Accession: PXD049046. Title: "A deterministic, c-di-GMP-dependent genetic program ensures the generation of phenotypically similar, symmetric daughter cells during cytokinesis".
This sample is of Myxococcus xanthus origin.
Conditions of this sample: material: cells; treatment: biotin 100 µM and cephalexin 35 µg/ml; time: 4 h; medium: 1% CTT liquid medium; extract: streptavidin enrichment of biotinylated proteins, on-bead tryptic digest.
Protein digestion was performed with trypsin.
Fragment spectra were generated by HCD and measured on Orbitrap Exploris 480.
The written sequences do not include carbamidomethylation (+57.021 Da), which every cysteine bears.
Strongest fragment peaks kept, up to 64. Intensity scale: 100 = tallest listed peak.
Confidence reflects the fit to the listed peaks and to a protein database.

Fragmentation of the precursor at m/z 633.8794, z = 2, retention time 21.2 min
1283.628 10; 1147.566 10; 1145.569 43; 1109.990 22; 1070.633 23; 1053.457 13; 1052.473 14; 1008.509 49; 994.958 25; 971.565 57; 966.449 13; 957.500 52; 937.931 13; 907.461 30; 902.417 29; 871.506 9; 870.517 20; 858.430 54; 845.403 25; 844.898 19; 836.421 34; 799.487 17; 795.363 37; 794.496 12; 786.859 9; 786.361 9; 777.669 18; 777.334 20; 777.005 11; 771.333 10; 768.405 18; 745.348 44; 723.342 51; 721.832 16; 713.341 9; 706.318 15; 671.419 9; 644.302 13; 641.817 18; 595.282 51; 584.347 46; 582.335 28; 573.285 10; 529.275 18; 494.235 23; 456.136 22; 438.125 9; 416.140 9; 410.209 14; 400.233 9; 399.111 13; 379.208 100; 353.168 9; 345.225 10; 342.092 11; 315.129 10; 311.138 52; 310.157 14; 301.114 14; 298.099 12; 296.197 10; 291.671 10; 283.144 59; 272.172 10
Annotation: 345.225 -> y3 +GLR; 671.419 -> y6 +QVV; 799.487 -> y7 +Q; 870.517 -> y8 +A; 971.565 -> y9 +T; 1070.633 -> y10 +V; 584.347 -> y11++ +P; 296.197 -> b3 +VPV
Candidate: VPVTAQQVVGLR
Match probability: 90%
Also possible: -
Chemical formula: C56H99N17O16; Error: -1.0 ppm; Bond coverage: 7 of 11; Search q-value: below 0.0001; Measured neutral mass: 1265.744 Da
Apparently also in the isolation window: FYVLTDEGAPR (2+), giving 272.172 -> y2; 311.138 -> b2; 400.233 -> y4; 410.209 -> b3; 529.275 -> y5; 644.302 -> y6; 745.348 -> y7; 858.430 -> y8; 957.500 -> y9